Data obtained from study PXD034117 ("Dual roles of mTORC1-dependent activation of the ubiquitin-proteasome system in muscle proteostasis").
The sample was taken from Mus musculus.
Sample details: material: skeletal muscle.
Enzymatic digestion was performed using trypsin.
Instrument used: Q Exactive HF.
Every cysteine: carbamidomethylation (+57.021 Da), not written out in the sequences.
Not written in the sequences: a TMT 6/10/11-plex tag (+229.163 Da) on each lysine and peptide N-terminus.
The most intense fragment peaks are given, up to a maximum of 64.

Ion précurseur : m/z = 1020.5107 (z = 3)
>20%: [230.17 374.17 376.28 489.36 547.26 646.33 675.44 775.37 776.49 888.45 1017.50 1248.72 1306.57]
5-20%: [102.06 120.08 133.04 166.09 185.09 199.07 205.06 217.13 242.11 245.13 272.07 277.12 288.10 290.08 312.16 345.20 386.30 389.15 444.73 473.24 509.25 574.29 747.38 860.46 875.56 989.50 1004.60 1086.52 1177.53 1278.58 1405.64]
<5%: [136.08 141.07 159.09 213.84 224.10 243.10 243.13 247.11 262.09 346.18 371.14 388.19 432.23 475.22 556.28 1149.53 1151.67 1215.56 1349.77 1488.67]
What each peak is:
376.28	y1
489.36	y2
675.44	y3
776.49	y4
875.56	y5
1004.60	y6
1151.67	y7
1248.72	y8
1349.77	y9
345.20	b1
432.23	b2
547.26	b3
646.33	b4
775.37	b5
888.45	b6
1017.50	b7
1177.53	b8
1306.57	b9
1405.64	b10
1488.67	b11-CH4SO
747.38	a5
860.46	a6
989.50	a7
1149.53	a8
1278.58	a9
205.06	internal M[+15.9949]G
217.13	internal PF-CO
243.13	internal EL
245.13	internal PF
247.11	internal VM[+15.9949]
262.09	internal EC-CO
272.07	internal EC-H2O
277.12	internal FE
290.08	internal EC
346.18	internal TPF
371.14	internal CEV-H2O
374.17	internal PFE
389.15	internal CEV
473.24	internal PFEV
475.22	internal TPFE
574.29	internal PFEVT
102.06	immonium E
120.08	immonium F
133.04	immonium C(cam)
159.09	immonium W
230.17	cleaved tag
First choice: DSDVELECEVM[+15.9949]GTTPFEVTWLK, 99%
Formula: C129[13C]8H213N27[15N]2O45S2
Theoretical neutral mass: 3058.4921 Da
Precursor mass error: +5.9 ppm
Bonds covered: 19 of 21
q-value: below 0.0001
Neutral mass: 3058.510 Da